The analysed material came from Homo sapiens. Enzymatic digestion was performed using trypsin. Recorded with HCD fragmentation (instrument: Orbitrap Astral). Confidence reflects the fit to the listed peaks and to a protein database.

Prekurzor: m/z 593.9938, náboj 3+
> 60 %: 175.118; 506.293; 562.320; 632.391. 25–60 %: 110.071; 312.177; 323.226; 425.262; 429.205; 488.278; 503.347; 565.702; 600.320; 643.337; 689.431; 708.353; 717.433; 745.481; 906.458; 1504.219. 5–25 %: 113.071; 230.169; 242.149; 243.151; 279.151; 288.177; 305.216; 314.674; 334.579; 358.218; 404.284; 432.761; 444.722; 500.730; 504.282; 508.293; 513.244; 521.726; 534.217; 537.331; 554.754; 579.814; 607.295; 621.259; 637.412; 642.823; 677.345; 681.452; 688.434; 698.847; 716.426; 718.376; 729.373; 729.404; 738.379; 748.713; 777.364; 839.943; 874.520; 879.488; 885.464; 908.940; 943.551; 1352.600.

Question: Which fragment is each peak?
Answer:
- 175.118: y1 +R
- 312.177: y2 +H
- 425.262: y3 +I
- 562.320: y4 +H
- 677.345: y5 +D
- 906.458: y7 +TQ
- 404.284: b1 +[TMTpro]-V
- 503.347: b2 +V
- 632.391: b3 +E
- 745.481: b4 +L
- 874.520: b5 +E
- 444.722: y7-H2O++
- 110.071: imm. H
- 305.216: intact tag

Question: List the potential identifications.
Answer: [TMTpro]-VVELETQDHIHR (prob. 99%)

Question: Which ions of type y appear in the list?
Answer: y1, y2, y3, y4, y5 and y7.